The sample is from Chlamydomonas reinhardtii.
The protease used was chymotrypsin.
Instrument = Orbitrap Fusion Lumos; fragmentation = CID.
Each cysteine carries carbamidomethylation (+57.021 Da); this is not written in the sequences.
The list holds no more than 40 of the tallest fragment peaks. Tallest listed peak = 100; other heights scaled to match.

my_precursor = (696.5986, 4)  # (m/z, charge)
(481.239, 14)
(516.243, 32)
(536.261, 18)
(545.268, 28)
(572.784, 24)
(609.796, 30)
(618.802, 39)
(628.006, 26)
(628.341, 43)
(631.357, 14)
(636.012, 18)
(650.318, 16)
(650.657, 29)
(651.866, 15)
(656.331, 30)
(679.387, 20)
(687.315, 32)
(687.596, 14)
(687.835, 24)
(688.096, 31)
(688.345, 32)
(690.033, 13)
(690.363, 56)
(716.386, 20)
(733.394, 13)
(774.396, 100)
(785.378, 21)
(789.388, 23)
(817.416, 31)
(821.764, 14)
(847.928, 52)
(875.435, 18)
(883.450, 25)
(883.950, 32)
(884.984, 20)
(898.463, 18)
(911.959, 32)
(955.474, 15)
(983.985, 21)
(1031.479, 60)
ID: AASSRSSAVGSGAFPTPELVEVHHAGVY
Conf.: tentative
Other contenders: n/a
Precursor neutral mass: 2782.365 Da
Fragment annotation:
(481.239, 14) <b11^2>
(516.243, 32) <unknown>
(536.261, 18) <b13-H2O^2>
(545.268, 28) <b13^2>
(572.784, 24) <unknown>
(609.796, 30) <b14-H2O^2>
(618.802, 39) <b14^2>
(628.006, 26) <unknown>
(628.341, 43) <unknown>
(631.357, 14) <unknown>
(636.012, 18) <unknown>
(650.318, 16) <unknown>
(650.657, 29) <unknown>
(651.866, 15) <unknown>
(656.331, 30) <y19^3>
(679.387, 20) <unknown>
(687.315, 32) <unknown>
(687.596, 14) <unknown>
(687.835, 24) <unknown>
(688.096, 31) <unknown>
(688.345, 32) <unknown>
(690.033, 13) <unknown>
(690.363, 56) <unknown>
(716.386, 20) <unknown>
(733.394, 13) <unknown>
(774.396, 100) <y14^2>
(785.378, 21) <unknown>
(789.388, 23) <unknown>
(817.416, 31) <b9>
(821.764, 14) <unknown>
(847.928, 52) <y15^2>
(875.435, 18) <unknown>
(883.450, 25) <y16^2>
(883.950, 32) <y16^2 13C>
(884.984, 20) <unknown>
(898.463, 18) <unknown>
(911.959, 32) <y17^2>
(955.474, 15) <y18^2>
(983.985, 21) <y19^2>
(1031.479, 60) <unknown>